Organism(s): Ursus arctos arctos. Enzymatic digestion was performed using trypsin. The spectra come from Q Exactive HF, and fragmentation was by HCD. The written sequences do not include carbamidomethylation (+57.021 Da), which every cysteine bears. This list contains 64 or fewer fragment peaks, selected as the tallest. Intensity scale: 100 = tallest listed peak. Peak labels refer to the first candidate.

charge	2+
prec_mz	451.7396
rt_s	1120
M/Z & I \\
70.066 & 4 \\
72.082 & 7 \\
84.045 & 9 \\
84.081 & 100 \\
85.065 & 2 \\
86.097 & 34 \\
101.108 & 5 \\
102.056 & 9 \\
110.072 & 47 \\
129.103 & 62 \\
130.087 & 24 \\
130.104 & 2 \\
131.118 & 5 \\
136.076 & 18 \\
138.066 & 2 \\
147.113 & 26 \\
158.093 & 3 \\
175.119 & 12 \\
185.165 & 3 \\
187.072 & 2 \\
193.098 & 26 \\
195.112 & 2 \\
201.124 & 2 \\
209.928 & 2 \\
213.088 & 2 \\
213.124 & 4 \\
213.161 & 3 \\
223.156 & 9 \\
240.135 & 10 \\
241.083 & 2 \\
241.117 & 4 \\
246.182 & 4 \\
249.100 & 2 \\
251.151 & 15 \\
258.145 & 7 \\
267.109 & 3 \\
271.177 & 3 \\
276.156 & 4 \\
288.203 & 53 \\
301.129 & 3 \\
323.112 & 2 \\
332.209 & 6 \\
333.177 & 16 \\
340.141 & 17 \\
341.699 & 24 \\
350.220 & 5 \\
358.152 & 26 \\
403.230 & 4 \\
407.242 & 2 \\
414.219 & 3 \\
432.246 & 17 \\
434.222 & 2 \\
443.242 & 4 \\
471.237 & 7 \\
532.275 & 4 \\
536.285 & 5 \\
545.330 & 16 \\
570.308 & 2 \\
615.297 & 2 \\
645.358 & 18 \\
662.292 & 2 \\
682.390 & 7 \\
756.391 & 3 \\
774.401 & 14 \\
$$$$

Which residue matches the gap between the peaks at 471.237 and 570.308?
Here the gap is 99.071, a match for valine (V) with its residue mass of 99.068.

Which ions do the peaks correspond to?
- 147.113: y1
- 276.156: y2
- 333.177: y3
- 432.246: y4
- 545.330: y5
- 682.390: y6
- 341.699: y6^2
- 358.152: b3
- 471.237: b4
- 570.308: b5
- 129.103: y1-18
- 130.087: y1-17
- 258.145: y2-18
- 340.141: b3-18
- 193.098: a2
- 443.242: a4
- 185.165: internal LV-28
- 187.072: internal GE
- 213.161: internal LV
- 223.156: internal HL-28
- 251.151: internal HL
- 301.129: internal YH
- 350.220: internal HLV
- 407.242: internal HLVG
- 72.082: imm V
- 84.045: imm E-18
- 84.081: imm K-17
- 86.097: imm L/I
- 101.108: imm K
- 102.056: imm E
- 110.072: imm H
- 136.076: imm Y
- 130.104: y1-18 isotope

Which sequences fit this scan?
GYHLVGEK (firm, 99%)
Probably mixed in: KEIEDLR/2 at m/z 451.75, with y1 175.119, y2 288.203, y3 403.230, y4 532.275, b5 615.297, y5 645.358, y6 774.401